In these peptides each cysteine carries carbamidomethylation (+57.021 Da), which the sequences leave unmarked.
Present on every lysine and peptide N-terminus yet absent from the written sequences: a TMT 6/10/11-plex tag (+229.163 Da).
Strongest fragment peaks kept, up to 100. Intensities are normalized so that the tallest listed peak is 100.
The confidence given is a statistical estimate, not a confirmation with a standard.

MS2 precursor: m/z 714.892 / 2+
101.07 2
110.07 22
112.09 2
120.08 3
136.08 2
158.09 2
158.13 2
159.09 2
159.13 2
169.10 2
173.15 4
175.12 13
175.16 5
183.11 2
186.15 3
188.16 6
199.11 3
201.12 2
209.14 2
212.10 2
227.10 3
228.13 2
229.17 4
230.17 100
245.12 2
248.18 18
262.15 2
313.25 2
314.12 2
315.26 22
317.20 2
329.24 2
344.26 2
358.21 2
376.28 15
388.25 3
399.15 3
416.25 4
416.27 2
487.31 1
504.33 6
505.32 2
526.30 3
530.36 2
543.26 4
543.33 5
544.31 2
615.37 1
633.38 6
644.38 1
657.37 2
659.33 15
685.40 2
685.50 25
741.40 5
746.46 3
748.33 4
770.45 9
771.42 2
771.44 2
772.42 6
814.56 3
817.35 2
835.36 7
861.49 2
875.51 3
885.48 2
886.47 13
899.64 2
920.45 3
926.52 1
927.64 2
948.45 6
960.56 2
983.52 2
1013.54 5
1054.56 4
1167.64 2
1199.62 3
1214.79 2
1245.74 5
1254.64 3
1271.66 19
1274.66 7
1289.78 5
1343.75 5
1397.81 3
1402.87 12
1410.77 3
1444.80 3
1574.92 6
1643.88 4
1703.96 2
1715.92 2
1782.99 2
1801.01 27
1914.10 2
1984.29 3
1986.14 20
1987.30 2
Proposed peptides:
* WQDINPALSR: very strong, 99%
Modified residues: only the fixed ones; Chemical formula: C61[13C]4H102N17[15N]O18; Calculated monoisotopic mass: 1427.7724 Da; Explained intensity: 35%; Bond coverage: 9 of 9; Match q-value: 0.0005; Source protein: Dual oxidase 1 (DUOX1, Q9NRD9); Position in protein: 450-459; Taxon: Homo sapiens; Measured neutral mass: 1427.769 Da; Order not fixed by the main ion series: none
Annotation:
101.07 → Q immonium
112.09 → R-NH3 immonium
158.09 → y1-NH3
159.09 → W immonium
175.12 → y1
230.17 → tag ion
245.12 → y2-NH3
262.15 → y2
358.21 → y3-NH3
388.25 → a1
416.25 → b1
526.30 → b2-H2O
543.33 → y5
544.31 → b2
657.37 → y6
659.33 → b3
770.45 → y7
772.42 → b4
885.48 → y8
886.47 → b5
983.52 → b6
1013.54 → y9
1054.56 → b7
1167.64 → b8

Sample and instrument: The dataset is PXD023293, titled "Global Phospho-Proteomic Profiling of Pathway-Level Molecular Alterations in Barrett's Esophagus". Organism(s): Homo sapiens. Recorded for this sample: material: esophageal biopsy; multiplexed: Barrett's esophagus, paired adjacent normal and non-Barrett's control biopsies. The proteins were cleaved with trypsin. Measured on Q Exactive HF-X. Charge deconvolution was applied to those fragments whose charge was readable.